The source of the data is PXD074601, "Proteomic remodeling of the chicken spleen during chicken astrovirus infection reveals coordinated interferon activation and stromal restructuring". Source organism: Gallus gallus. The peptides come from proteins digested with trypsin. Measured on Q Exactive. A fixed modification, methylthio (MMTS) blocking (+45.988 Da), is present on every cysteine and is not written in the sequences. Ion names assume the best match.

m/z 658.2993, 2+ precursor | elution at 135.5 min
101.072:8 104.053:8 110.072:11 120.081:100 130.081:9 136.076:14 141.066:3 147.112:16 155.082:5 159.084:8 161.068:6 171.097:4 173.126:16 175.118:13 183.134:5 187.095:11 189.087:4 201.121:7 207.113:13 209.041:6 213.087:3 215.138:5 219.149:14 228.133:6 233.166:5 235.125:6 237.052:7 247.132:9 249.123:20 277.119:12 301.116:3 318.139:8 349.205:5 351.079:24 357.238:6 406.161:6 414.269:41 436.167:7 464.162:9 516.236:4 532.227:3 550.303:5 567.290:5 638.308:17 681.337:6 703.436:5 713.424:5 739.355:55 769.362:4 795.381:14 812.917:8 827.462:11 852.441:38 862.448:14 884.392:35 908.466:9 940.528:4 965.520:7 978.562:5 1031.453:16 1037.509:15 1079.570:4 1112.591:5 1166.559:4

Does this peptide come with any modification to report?
No, nothing to report.

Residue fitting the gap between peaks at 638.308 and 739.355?
The observed gap, 101.047, agrees with the residue mass of threonine (T), 101.048.

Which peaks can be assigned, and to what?
m/z 101.072: Q immonium
m/z 104.053: M immonium
m/z 120.081: F immonium
m/z 175.118: y1
m/z 209.041: a2
m/z 351.079: b3
m/z 436.167: a4
m/z 464.162: b4
m/z 638.308: y5
m/z 739.355: y6
m/z 852.441: y7
m/z 965.520: y8
m/z 1079.570: y9

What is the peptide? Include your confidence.
  SCNLITGMFQR - near certain

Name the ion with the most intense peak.
You are looking at F immonium at m/z 120.081, which corresponds to the immonium ion of phenylalanine.